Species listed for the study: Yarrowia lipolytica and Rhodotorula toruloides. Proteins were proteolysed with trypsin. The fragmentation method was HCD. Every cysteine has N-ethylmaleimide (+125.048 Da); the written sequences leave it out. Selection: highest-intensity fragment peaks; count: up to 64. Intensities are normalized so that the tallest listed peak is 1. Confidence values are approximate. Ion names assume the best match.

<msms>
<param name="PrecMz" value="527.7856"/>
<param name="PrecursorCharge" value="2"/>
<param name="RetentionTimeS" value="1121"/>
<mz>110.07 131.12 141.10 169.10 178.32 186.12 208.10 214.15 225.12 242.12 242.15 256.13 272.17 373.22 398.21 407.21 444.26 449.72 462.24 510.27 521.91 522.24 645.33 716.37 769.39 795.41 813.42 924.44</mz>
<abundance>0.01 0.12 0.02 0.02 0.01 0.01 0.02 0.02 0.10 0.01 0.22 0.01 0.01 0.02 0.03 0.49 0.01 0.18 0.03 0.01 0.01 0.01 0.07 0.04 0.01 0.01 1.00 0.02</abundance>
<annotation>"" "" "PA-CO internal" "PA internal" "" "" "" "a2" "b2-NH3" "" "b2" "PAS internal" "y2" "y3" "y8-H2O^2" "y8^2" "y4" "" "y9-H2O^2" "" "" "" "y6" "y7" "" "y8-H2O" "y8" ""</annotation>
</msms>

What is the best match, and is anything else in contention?
LQPASNATPR
Match probability: 99%
Lower-ranked matches: n/a